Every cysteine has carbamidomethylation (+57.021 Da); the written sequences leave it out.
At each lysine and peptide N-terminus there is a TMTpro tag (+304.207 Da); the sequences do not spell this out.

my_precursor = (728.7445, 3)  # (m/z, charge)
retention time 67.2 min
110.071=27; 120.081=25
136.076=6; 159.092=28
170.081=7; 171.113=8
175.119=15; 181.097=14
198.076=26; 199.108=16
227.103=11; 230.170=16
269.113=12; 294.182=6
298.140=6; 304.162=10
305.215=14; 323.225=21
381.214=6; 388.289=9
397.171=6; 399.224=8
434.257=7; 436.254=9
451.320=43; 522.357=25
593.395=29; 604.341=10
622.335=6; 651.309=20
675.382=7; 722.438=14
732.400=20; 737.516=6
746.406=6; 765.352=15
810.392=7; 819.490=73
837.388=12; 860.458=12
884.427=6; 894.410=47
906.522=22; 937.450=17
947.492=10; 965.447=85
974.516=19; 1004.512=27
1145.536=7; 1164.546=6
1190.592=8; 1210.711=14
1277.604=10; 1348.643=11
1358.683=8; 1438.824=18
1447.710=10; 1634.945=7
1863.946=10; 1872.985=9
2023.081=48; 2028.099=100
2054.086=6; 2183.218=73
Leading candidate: KVAGMDVELTVEER (confidence 0.90)
Modifications: only the fixed ones
Residues the ladder does not order: G4-D6, V7-E8, L9-E12
Peaks accounted for:
974.52  y8
1438.82  b8
175.12  y1
305.22  intact tag
1210.71  b6
1348.64  y12
1447.71  y13
304.16  y2
1277.60  y11
1634.95  b10-18
746.41  y6
737.52  b1

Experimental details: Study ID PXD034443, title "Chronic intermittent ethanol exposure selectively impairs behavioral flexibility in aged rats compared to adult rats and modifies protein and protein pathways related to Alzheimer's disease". Sample species: Rattus norvegicus. Proteolysis: trypsin. The experiment used Q Exactive HF as its mass spectrometer.